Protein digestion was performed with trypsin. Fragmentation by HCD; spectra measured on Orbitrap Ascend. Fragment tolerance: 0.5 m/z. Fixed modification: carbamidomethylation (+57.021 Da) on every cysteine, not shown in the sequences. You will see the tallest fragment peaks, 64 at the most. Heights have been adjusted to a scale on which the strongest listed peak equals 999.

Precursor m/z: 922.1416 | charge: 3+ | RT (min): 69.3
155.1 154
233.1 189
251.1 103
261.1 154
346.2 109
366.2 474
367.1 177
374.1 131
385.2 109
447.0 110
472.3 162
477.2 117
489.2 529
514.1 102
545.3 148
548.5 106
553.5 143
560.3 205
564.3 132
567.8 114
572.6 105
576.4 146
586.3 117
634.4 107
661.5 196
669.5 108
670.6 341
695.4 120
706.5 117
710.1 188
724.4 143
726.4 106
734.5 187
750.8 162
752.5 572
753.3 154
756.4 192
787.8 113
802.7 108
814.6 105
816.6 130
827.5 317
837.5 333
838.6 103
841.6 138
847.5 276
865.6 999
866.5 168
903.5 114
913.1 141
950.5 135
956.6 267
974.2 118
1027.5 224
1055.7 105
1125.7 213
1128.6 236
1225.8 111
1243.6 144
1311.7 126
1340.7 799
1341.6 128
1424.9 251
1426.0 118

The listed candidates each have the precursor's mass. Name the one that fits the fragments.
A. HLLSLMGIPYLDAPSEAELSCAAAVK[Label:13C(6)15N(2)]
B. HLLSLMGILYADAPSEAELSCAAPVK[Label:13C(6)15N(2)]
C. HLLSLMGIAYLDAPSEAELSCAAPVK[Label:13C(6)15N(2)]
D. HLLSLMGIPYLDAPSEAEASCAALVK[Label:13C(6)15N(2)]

D, i.e. HLLSLMGIPYLDAPSEAEASCAALVK[Label:13C(6)15N(2)]. Match counts for b and y ions: 17 for A, 8 for B, 8 for C and 21 for D.

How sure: near certain, 99%
Explained peaks: 155.1 is y1 | 669.5 is y6 | 756.4 is y7 | 827.5 is y8 | 956.6 is y9 | 1027.5 is y10 | 1243.6 is y12 | 1340.7 is y13 | 670.6 is y13 2+ | 706.5 is y14 2+ | 950.5 is y18 2+ | 251.1 is b2 | 564.3 is b5 | 695.4 is b6 | 752.5 is b7 | 865.6 is b8 | 1125.7 is b10 | 1424.9 is b13 | 1128.6 is b21 2+ | 734.5 is b7-H2O | 847.5 is b8-H2O | 837.5 is a8 | 753.3 is b7 M+1 | 866.5 is b8 M+1 | 1341.6 is y13 M+1 | 1426.0 is b13 M+1